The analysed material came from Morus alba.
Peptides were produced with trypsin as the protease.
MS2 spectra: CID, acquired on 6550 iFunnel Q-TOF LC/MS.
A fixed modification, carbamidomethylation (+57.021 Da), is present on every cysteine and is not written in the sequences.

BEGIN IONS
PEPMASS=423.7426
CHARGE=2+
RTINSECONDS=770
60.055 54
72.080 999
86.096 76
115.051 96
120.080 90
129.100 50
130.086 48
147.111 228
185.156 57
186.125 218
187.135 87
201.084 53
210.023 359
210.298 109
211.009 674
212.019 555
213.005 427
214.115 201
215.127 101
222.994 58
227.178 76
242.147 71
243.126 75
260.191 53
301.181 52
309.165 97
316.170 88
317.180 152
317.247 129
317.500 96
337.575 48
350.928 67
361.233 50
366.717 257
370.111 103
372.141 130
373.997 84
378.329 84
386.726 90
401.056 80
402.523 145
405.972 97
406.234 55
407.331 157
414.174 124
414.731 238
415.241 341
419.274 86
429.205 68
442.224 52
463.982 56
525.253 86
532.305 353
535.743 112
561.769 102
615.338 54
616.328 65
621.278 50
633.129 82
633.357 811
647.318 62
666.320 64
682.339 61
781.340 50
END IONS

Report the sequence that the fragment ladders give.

The uncharged mass of the precursor at m/z 423.7426 (2+) is 845.471 Da.

y-ion ladder, read starting at the C-terminus, from H2O plus a proton (19.018):
y1 147.111: +128.093 = K
y2 260.191: +113.080 = L/I
y? 532.305: +272.114 = residues not identified by this step
y? 633.357: +101.052 = T
The gap from the last y ion to the whole peptide (MH+) is 213.12, which corresponds to a gap that fits G + R, or N + V (order open)

b series, read from the N-terminus, beginning at a proton (1.007):
b? 115.051: +114.044 = tentatively N, or G + G
b? 214.115: +99.064 = V
b? 429.205: +215.090 = a gap that fits N + T, or Q + S (order open)

The complement of y 532.305 lies 114.02 from b 429.205: N
The complement of y 260.191 lies 158.09 from b 429.205: residues not identified by this step

These singly charged ions give only part of the sequence: [114.044 Da]VTN[158.09 Da]LK. Mass does not tell L from I, so L stands for either.

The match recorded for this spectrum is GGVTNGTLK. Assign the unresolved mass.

Gap 114.044 -> GG (114.043)
Gap 158.09 -> GT (158.069)
The whole peptide comes to 845.461 Da, against 845.471 measured.

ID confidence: probable, 90%
Fragment ions: [(72.080, "Imm-V"), (86.096, "Imm-L/I"), (115.051, "b2"), (129.100, "y1-H2O"), (130.086, "y1-NH3"), (147.111, "y1"), (186.125, "a3"), (214.115, "b3"), (260.191, "y2"), (317.180, "y6²⁺"), (366.717, "y7²⁺"), (414.731, "precursor-H2O²⁺"), (429.205, "b5"), (532.305, "y5"), (615.338, "y6-H2O"), (616.328, "y6-NH3"), (633.357, "y6"), (682.339, "b8-H2O")]